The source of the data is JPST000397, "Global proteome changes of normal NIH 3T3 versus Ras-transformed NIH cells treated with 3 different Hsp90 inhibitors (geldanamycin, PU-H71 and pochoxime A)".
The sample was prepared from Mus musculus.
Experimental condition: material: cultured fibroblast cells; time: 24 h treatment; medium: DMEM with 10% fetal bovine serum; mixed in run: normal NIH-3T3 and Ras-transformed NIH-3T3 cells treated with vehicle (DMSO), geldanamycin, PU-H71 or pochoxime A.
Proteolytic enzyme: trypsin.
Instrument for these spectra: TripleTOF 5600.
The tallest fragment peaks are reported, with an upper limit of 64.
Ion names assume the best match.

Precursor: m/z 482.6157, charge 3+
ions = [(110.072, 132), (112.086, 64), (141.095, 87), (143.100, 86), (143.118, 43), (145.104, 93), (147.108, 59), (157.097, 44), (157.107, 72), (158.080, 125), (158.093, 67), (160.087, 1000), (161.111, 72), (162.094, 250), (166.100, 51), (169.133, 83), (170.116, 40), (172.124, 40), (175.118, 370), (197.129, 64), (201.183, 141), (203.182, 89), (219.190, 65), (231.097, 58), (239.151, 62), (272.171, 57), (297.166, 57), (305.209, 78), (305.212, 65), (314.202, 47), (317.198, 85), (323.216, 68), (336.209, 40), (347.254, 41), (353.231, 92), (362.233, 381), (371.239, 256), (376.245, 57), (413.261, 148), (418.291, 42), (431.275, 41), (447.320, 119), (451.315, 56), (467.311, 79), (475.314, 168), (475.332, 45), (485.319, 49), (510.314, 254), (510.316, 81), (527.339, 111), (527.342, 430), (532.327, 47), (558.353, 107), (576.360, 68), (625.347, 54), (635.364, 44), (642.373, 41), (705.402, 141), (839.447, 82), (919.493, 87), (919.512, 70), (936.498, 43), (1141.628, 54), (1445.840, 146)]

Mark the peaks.
175.118 (y1 +R); 527.342 (y4 +PVR); 642.373 (y5 +D); 362.233 (b1 +(itraq8)-G); 475.314 (b2 +L); 576.360 (b3 +T); 705.402 (b4 +E); 919.512 (b6 +VD); 157.107 (y1-18); 158.093 (y1-17); 413.261 (y3-17); 510.316 (y4-17); 625.347 (y5-17); 558.353 (b3-18); 447.320 (a2); 1445.840 (prec); 353.231 (int PVR); 112.086 (imm(R-17)); 305.212 (tag ion)

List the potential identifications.
(itraq8)-GLTEVDPVRR 0.99

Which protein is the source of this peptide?
Elongator complex protein 1 (Elp1, Q7TT37), residues 40 to 49.